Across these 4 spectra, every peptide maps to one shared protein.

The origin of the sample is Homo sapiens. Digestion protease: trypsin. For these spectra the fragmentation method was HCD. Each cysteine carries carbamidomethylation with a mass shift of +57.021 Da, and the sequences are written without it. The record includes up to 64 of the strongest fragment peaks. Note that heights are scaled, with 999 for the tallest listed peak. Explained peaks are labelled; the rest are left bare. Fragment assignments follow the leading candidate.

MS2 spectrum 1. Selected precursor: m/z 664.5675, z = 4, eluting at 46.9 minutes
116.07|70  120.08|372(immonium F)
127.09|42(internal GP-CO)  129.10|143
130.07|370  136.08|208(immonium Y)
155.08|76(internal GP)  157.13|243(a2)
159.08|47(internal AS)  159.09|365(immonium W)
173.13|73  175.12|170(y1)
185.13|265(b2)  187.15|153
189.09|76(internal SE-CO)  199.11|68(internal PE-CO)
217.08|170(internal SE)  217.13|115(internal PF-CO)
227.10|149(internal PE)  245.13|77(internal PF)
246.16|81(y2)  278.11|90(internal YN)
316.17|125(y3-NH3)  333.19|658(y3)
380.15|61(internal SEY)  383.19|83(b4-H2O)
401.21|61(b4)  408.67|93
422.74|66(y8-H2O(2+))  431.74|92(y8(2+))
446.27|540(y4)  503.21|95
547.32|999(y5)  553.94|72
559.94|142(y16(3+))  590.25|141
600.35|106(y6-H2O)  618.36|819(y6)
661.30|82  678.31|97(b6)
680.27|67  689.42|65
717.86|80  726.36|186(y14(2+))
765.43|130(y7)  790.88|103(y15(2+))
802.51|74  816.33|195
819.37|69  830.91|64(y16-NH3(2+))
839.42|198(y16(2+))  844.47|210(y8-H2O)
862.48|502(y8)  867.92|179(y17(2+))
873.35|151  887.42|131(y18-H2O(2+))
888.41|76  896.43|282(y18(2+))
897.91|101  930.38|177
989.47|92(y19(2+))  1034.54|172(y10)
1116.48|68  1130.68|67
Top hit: LASEYNWGGPESSDKGDPFATLSAR
Confidence: 99%
Competing matches: none

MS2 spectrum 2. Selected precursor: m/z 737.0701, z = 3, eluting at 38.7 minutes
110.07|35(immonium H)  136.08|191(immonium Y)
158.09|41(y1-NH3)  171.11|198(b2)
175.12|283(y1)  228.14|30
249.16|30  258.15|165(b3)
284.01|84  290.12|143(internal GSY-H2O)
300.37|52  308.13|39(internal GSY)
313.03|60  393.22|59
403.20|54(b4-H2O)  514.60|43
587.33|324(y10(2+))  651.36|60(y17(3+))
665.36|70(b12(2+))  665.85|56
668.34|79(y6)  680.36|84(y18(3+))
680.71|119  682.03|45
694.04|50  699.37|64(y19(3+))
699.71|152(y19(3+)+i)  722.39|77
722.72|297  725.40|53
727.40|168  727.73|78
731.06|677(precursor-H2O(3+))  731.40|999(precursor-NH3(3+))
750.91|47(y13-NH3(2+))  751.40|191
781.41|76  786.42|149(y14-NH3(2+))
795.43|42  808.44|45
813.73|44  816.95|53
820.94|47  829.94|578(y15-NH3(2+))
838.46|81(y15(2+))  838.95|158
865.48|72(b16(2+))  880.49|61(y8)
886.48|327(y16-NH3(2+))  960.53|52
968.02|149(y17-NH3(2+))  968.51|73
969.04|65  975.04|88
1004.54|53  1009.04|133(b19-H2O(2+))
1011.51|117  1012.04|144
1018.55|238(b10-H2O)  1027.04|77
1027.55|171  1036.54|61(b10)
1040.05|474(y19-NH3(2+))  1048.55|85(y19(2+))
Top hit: IGSYLSASTRHRVLTSAFSR
Confidence: 99%
Competing matches: none

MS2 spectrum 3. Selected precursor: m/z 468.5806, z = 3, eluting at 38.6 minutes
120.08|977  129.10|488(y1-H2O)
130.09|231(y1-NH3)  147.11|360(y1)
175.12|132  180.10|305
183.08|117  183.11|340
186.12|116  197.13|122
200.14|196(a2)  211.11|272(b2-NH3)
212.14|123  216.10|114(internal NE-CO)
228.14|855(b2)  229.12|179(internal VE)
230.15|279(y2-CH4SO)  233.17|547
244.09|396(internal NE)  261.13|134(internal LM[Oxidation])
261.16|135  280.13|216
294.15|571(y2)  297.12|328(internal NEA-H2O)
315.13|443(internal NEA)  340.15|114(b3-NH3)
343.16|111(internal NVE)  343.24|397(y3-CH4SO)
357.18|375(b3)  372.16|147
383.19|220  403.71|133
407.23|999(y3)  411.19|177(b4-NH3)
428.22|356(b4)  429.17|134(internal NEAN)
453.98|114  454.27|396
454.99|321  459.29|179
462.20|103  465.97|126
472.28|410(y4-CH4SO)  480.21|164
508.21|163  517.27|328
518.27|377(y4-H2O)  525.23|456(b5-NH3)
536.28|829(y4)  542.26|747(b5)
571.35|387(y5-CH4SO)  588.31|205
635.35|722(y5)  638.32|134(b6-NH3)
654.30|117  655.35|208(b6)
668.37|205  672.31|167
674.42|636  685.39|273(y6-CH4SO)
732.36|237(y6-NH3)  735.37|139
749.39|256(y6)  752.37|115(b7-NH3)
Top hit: LNEANLNVELM[Oxidation]K
Confidence: 99%
Competing matches: none

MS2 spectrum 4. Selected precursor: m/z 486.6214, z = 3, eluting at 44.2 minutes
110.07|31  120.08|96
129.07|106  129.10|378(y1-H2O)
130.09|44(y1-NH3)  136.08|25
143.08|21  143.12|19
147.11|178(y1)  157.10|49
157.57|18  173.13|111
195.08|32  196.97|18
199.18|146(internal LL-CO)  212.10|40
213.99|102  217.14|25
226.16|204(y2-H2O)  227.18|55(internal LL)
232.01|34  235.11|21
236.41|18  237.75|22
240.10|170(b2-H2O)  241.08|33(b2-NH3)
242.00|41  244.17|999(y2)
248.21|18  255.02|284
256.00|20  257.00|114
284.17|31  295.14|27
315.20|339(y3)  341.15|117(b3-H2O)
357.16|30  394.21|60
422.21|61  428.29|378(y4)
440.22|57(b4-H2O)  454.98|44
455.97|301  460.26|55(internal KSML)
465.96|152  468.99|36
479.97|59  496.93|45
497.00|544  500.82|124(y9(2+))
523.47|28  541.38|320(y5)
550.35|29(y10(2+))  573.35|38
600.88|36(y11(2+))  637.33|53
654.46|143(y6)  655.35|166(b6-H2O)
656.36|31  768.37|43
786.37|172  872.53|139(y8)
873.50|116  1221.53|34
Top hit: EQTVKSMLLLAPK
Confidence: 99%
Competing matches: none

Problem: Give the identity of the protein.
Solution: N-terminal kinase-like protein (SCYL1, Q96KG9).

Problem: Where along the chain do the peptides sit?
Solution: EQTVKSMLLLAPK (406-418), LNEANLNVELMK (419-430), IGSYLSASTRHRVLTSAFSR (455-474), LASEYNWGGPESSDKGDPFATLSAR (721-745).

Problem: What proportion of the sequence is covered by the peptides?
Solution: 70 of 808 residues covered (9%).